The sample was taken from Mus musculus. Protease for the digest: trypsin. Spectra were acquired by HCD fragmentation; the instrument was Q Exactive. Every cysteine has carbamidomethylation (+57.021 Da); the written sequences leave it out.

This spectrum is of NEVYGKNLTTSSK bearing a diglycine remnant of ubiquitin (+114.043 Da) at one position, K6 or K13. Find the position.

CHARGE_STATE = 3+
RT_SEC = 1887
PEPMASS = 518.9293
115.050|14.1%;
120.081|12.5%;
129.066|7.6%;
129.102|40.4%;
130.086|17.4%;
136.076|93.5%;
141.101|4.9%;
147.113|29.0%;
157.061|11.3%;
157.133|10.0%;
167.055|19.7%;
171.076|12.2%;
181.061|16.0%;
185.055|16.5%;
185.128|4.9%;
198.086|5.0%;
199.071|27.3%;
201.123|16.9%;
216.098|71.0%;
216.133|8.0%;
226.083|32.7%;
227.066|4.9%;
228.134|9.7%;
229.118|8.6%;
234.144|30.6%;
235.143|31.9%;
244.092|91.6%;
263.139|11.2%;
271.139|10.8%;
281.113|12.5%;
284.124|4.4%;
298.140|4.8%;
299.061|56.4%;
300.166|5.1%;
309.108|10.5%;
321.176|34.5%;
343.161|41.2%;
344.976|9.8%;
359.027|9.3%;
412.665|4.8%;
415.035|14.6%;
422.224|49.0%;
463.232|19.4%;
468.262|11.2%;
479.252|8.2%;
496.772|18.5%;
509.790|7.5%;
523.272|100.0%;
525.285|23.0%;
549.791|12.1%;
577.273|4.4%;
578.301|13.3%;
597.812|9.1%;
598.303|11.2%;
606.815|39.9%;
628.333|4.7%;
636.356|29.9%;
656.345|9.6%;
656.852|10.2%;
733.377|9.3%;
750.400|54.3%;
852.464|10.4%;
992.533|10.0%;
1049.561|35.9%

The site is K6: NEVYGK[+114.0429]NLTTSSK. ion(s): y3 at 321.176, y4 at 422.224 and y5 at 523.272 | fits: K6 | does not fit: K13.

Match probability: 99%
Peak assignments: 523.272 (y5); 136.076 (imm Y); 244.092 (b2); 216.098 (a2); 750.400 (y7); 422.224 (y4); 343.161 (b3); 129.102 (y1-H2O); 606.815 (y10(2+)); 1049.561 (y9); 321.176 (y3); 226.083 (b2-H2O); 235.143 (int(VY-CO)); 234.144 (y2); 636.356 (y6); 147.113 (y1); 525.285 (y9(2+)); 463.232 (int(YGK[+114.0429])); 496.772 (y8(2+)); 130.086 (y1-NH3); 201.123 (int(EV-CO)); 263.139 (int(VY)); 598.303 (y10-NH3(2+)); 656.852 (y11(2+) isotope); 992.533 (y8); 228.134 (int(NL)); 656.345 (y11(2+)); 733.377 (y7-NH3); 597.812 (y10-H2O(2+)); 229.118 (int(EV)); 216.133 (y2-H2O); 300.166 (int(GK[+114.0429])); 227.066 (b2-NH3); 577.273 (int(YGK[+114.0429]N))